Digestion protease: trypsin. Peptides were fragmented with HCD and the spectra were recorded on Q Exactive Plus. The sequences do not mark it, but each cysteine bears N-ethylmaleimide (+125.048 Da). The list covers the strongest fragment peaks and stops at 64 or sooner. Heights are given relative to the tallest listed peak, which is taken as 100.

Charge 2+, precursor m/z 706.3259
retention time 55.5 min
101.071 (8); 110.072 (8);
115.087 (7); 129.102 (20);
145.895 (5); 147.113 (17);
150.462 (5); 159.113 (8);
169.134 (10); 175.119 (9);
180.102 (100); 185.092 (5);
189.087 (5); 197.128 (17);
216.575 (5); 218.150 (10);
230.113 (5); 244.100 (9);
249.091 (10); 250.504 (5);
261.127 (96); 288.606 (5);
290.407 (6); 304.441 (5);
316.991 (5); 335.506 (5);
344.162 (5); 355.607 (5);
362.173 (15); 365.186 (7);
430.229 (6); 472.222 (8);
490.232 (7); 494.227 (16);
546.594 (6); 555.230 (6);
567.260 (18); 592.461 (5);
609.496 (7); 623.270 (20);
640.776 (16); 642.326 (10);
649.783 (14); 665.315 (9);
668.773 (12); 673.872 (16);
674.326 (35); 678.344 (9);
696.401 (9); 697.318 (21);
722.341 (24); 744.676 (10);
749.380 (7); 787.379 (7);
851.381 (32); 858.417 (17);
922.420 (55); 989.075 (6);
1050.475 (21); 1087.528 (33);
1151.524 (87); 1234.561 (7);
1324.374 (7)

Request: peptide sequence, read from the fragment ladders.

The 2+ precursor at m/z 706.3259 corresponds to a neutral mass of 1410.637 Da.

In the y series, reading runs from the C-terminus and begins at water plus a proton (19.018):
y1 147.113: +128.095 = K
y2 218.150: +71.037 = A
y3 365.186: +147.036 = M(+15.99)
y4 494.227: +129.041 = E
y5 623.270: +129.043 = E
y6 722.341: +99.071 = V
y7 851.381: +129.040 = E
y8 922.420: +71.039 = A
y9 1050.475: +128.055 = Q
y10 1151.524: +101.049 = T
Delta mass, final y ion to intact peptide (MH+): 260.12 = possibly L/I + M(+15.99), or P + Y (order not shown)

b ladder as read from the N-terminus, with a proton (1.007) as the base:
b2 261.127: +260.120 = possibly L/I + M(+15.99), or P + Y (order not shown)
b3 362.173: +101.046 = T
b4 490.232: +128.059 = Q

Together the steps give <260.120>TQAEVEEM[+15.9949]AK, with each open stretch written as its mass.

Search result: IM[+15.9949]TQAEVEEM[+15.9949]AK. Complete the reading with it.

260.120 Da is IM[+15.9949], whose residues add up to 260.119.
Total: 1410.637 Da calculated, 1410.637 Da from the precursor.

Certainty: 99%
Peak annotations: 147.113 y1, 218.150 y2, 365.186 y3, 494.227 y4, 623.270 y5, 722.341 y6, 851.381 y7, 922.420 y8, 1050.475 y9, 1151.524 y10, 649.783 y11++, 261.127 b2, 362.173 b3, 490.232 b4, 129.102 y1-H2O, 430.229 y4-CH4SO, 787.379 y7-CH4SO, 858.417 y8-CH4SO, 1087.528 y10-CH4SO, 567.260 y10-H2O++, 1234.561 y11-CH4SO, 640.776 y11-H2O++, 197.128 b2-CH4SO, 344.162 b3-H2O, 472.222 b4-H2O, 674.326 parent-CH4SO++, 697.318 parent-H2O++, 230.113 int(TQ), 249.091 int(M[+15.9949]T), 101.071 imm. Q